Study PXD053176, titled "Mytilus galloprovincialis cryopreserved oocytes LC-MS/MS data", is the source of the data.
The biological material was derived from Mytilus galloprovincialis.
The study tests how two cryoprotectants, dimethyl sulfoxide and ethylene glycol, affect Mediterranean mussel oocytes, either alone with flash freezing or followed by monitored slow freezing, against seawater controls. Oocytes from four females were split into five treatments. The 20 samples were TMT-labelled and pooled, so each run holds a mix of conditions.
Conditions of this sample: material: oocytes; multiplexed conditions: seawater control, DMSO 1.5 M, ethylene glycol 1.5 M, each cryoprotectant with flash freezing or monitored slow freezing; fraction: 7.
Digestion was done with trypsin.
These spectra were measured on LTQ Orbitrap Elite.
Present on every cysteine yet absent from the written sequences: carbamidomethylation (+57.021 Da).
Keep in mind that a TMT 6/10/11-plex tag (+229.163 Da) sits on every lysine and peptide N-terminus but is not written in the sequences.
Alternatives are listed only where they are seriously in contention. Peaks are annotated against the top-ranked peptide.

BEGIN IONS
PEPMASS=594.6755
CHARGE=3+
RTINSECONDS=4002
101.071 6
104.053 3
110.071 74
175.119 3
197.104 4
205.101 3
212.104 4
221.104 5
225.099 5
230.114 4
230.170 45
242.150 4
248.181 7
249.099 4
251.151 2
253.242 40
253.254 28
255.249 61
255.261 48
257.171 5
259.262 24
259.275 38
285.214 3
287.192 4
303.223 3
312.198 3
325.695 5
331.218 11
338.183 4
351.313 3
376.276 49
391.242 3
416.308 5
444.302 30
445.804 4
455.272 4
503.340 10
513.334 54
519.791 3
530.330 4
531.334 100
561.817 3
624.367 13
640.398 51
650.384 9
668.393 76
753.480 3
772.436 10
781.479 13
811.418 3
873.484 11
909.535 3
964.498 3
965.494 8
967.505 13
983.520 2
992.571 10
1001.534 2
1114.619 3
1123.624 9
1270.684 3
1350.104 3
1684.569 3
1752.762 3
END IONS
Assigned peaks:
376.276,y1
513.334,y2
257.171,y2^2
772.436,y4
873.484,y5
1001.534,y6
1114.619,y7
331.218,b1
444.302,b2
531.334,b3
668.393,b4
781.479,b5
391.242,b5^2
909.535,b6
455.272,b6^2
624.367,y3-NH3
650.384,b4-H2O
325.695,b4-H2O^2
992.571,b7-H2O
1123.624,b8-H2O
303.223,a1
416.308,a2
503.340,a3
640.398,a4
753.480,a5
197.104,SH-CO internal
212.104,QT-H2O internal
225.099,SH internal
230.114,QT internal
242.150,LQ internal
251.151,HL internal
338.183,LSH internal
101.071,immonium Q
104.053,immonium M
110.071,immonium H
230.170,intact tag
First choice: TLSHLQTMQHK (secure)
PTMs: only the fixed ones; Chemical formula: C72[13C]8H134N20[15N]2O21S; Monoisotopic mass: 1781.0024 Da; Matched intensity: 67%; Bond coverage: 9 of 10; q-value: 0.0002; Protein's organism: Mytilus galloprovincialis; Order not shown by the fragments: M8-Q9